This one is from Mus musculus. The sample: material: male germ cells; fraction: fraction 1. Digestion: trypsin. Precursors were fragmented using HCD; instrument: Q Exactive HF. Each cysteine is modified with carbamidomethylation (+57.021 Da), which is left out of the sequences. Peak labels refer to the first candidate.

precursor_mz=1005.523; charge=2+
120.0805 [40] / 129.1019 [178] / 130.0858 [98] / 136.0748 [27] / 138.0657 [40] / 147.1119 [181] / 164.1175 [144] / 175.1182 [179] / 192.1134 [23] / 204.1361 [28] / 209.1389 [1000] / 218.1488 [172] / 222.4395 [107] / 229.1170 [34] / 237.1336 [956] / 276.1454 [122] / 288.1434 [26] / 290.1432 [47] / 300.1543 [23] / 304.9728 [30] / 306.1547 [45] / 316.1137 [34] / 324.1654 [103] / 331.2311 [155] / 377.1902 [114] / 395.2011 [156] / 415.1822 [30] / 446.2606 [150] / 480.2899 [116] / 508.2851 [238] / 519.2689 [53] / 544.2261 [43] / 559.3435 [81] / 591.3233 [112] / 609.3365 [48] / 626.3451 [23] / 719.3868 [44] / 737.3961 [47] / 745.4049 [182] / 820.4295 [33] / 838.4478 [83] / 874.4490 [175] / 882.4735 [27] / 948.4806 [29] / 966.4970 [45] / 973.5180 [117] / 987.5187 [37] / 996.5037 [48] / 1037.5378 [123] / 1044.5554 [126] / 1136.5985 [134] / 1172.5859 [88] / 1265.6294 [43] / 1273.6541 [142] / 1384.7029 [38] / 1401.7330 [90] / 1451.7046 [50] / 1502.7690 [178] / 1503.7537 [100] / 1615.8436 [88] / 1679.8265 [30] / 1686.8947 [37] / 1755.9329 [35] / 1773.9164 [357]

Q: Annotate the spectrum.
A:
209.14  a2+
237.13  b2+
1773.92  y17+
508.29  b5+
745.40  y7+
147.11  y1+
129.10  y1-H2O+
1502.77  y14+
874.45  y8+
218.15  y2+
395.20  b4+
331.23  y3+
446.26  y4+
1273.65  y12+
1136.60  b11+
1044.56  y10+
1037.54  b10+
973.52  y9+
480.29  a5+
377.19  b4-H2O+
591.32  b6-H2O+
324.17  b3+
130.09  y1-NH3+
1401.73  y13+
1615.84  y15+
838.45  b8+
559.34  y5+
519.27  b10++
1451.70  b14+
996.50  p-H2O++
609.34  b6+
737.40  b7+
966.50  b9+
306.15  b3-H2O+
719.39  b7-H2O+
1265.63  b12+
1384.70  y13-NH3+
1686.89  y16+
1755.93  y17-H2O+
229.12  internal VE
316.11  internal EGE
820.43  b8-H2O+
1679.83  b16+
415.18  internal VEGE
948.48  b9-H2O+
300.15  internal AVE

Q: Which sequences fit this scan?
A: HVSALTQTQAVEGEIDLAK
Probability correct: 0.99

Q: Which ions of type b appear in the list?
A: b2, b3, b4, b5, b6, b7, b8, b9, b10, b11, b12, b14 and b16.